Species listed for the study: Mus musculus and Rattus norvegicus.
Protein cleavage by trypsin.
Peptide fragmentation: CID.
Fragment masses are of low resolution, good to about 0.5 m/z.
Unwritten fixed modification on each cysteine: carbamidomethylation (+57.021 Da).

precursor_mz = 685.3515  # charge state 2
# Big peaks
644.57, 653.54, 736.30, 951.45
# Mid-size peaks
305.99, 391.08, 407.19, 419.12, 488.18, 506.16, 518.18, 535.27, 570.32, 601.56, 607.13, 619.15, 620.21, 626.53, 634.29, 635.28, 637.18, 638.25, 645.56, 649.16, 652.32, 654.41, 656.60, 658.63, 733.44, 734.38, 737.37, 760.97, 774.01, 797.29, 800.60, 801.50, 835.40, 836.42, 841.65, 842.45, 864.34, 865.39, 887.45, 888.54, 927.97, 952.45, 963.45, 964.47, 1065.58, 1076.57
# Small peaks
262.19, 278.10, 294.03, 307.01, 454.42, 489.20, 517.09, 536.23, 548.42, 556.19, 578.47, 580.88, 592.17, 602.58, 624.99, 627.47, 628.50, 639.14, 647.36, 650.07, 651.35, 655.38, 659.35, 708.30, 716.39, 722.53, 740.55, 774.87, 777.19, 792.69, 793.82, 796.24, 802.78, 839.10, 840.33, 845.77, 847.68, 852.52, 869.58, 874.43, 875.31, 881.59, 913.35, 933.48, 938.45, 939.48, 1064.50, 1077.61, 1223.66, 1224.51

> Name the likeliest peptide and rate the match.
[-17.0265]-QGHLSMVVQLM[+15.9949]K (secure, 99%)

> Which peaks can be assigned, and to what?
278.10 a(3), 294.03 y(2), 305.99 b(3), 391.08 a(4), 407.19 y(3), 419.12 b(4), 488.18 b(5)-H2O, 506.16 b(5), 518.18 y(4)-NH3, 535.27 y(4), 536.23 y(4) isotope, 601.56 y(10)++, 619.15 b(6)-H2O, 634.29 y(5), 635.28 y(5) isotope, 637.18 b(6), 638.25 b(6) isotope, 708.30 a(7), 716.39 y(6)-NH3, 733.44 y(6), 734.38 y(6) isotope, 736.30 b(7), 737.37 b(7) isotope, 835.40 b(8), 864.34 y(7), 865.39 y(7) isotope, 933.48 y(8)-H2O, 951.45 y(8), 952.45 y(8) isotope, 963.45 b(9), 964.47 b(9) isotope, 1064.50 y(9), 1076.57 b(10), 1077.61 b(10) isotope, 1223.66 b(11), 1224.51 b(11) isotope

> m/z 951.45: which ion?
mz=951.45; ion=y(8); description=the last 8 residues (SMVVQLMK), charge 1+

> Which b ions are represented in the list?
b3, b4, b5, b6, b7, b8, b9, b10 and b11.

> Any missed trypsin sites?
No site was missed.

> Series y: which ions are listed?
y2, y3, y4, y5, y6, y7, y8, y9 and y10.